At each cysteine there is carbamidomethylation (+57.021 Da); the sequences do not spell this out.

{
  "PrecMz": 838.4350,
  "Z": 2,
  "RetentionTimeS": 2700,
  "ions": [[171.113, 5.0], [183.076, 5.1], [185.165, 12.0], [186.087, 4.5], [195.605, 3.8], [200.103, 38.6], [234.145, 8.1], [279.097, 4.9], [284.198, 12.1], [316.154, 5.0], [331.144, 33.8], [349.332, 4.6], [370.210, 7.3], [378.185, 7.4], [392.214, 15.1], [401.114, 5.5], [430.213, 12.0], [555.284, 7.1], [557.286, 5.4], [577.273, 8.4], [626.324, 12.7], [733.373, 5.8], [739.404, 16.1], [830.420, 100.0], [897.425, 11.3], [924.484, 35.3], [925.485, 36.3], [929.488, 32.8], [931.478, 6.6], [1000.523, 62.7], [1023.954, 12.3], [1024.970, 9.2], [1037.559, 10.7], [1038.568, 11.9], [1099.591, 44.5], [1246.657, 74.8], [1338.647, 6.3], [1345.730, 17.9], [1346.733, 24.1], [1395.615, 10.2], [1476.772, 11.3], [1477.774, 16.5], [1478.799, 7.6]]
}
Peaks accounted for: 830.420 -> y7 | 929.488 -> y8 | 1000.523 -> y9 | 1099.591 -> y10 | 1246.657 -> y11 | 1345.730 -> y12 | 1476.772 -> y13 | 200.103 -> b2 | 331.144 -> b3 | 430.213 -> b4 | 183.076 -> b2-NH3 | 378.185 -> internal MVF | 1346.733 -> y12 M+1 | 1477.774 -> y13 M+1
Sequences that fit:
1. AQMVFVAVPWEATAR 99%
Error: +0.1 ppm
Matched intensity: 62%
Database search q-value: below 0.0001
Source protein: NADP oxidoreductase coenzyme F420-dependent (FEAC_02600, A0A0D8FX97)
Protein positions: 66-80
Taxon: Ferrimicrobium acidiphilum
Precursor neutral mass: 1674.855 Da
Order not shown by the fragments: A1-Q2, P9-R15
Likely co-fragmented peptide: GLIVNTASIAAYDGQIGQLAYSASK (3+), giving 171.113 -> b2 | 234.145 -> y2 | 284.198 -> b3 | 392.214 -> y4 | 739.404 -> y7 | 924.484 -> y9 | 1037.559 -> y10

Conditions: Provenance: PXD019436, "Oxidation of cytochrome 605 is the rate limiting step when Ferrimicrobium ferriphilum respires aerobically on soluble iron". Derived from Ferrimicrobium acidiphilum DSM 19497. Sample details: strain: DSM 19497; material: cells. The proteins had been digested by trypsin. Which instrument and fragmentation? Orbitrap Fusion and HCD.